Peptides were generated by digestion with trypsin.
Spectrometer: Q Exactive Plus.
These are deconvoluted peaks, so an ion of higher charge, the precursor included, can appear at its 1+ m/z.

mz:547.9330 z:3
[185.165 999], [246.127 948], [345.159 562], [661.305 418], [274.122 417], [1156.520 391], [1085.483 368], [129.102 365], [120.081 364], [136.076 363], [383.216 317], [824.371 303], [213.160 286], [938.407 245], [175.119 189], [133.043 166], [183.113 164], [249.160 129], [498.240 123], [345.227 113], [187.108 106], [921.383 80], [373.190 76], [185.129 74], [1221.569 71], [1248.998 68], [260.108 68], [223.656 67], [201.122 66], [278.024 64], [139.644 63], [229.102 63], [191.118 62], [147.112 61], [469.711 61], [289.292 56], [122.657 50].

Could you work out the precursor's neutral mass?
1640.777 Da [(m/z − 1.00728) × 3].

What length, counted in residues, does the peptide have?
Residue count: 13.

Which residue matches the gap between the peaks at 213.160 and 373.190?
With a residue mass of 160.031, cysteine (C) with carbamidomethylation matches the gap of 160.030.

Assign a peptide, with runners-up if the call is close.
IVC[Carbamidomethyl]LAFNYYDHAR, confident

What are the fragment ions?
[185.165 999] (a2), [246.127 948] (int. C[Carbamidomethyl]L-CO), [345.159 562] (int. C[Carbamidomethyl]LA), [661.305 418] (y5), [274.122 417] (int. C[Carbamidomethyl]L), [1156.520 391] (y9), [1085.483 368] (y8), [129.102 365] (unknown), [120.081 364] (immonium F), [136.076 363] (immonium Y), [383.216 317] (y3), [824.371 303] (y6), [213.160 286] (b2), [938.407 245] (y7), [175.119 189] (y1), [133.043 166] (immonium C(cam)), [183.113 164] (unknown), [249.160 129] (unknown), [498.240 123] (y4), [345.227 113] (unknown), [187.108 106] (unknown), [921.383 80] (y7-NH3), [373.190 76] (b3), [185.129 74] (int. LA), [1221.569 71] (unknown), [1248.998 68] (unknown), [260.108 68] (int. VC[Carbamidomethyl]), [223.656 67] (unknown), [201.122 66] (unknown), [278.024 64] (unknown), [139.644 63] (unknown), [229.102 63] (unknown), [191.118 62] (unknown), [147.112 61] (unknown), [469.711 61] (y7^2+), [289.292 56] (unknown), [122.657 50] (unknown).

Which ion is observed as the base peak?
m/z 185.165 is labelled a2, which refers to the first 2 residues (IV), charge 1+, minus CO.